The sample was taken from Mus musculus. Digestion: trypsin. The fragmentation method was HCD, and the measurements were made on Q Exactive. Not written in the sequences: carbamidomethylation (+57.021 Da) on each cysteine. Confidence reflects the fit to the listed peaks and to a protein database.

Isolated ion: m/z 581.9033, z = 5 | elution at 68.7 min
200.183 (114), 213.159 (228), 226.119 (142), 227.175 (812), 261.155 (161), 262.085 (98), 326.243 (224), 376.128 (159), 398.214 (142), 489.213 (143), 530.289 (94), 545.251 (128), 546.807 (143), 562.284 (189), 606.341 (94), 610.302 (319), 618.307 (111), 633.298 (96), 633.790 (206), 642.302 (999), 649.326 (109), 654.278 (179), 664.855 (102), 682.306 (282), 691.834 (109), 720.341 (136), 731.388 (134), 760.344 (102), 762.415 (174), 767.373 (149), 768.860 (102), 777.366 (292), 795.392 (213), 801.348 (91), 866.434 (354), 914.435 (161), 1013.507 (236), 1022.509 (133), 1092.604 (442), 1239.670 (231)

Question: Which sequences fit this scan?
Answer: ILVLVSHSQDFLNGVCTNIIHM(+15.99)HNK
Reliability: secure, 99%

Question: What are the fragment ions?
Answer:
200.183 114 unknown
213.159 228 int. LV
226.119 142 unknown
227.175 812 b(2)
261.155 161 y(2)
262.085 98 int. CT
326.243 224 b(3)
376.128 159 int. CTN
398.214 142 y(3)
489.213 143 int. CTNI
530.289 94 y(9)-CH4SO^2+
545.251 128 y(4)
546.807 143 b(10)^2+
562.284 189 y(9)^2+
606.341 94 unknown
610.302 319 y(10)-CH4SO^2+
618.307 111 y(5)-CH4SO
633.298 96 y(10)-H2O^2+
633.790 206 y(10)-NH3^2+
642.302 999 y(10)^2+
649.326 109 unknown
654.278 179 unknown
664.855 102 unknown
682.306 282 y(5)
691.834 109 y(11)^2+
720.341 136 y(12)^2+
731.388 134 y(6)-CH4SO
760.344 102 unknown
762.415 174 b(14)^2+
767.373 149 unknown
768.860 102 y(13)-NH3^2+
777.366 292 y(13)^2+
795.392 213 y(6)
801.348 91 unknown
866.434 354 unknown
914.435 161 unknown
1013.507 236 unknown
1022.509 133 y(8)
1092.604 442 b(10)
1239.670 231 b(11)

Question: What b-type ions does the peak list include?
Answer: b2, b3, b10, b11 and b14.

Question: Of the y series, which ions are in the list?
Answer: y2, y3, y4, y5, y6, y8, y9, y10, y11, y12 and y13.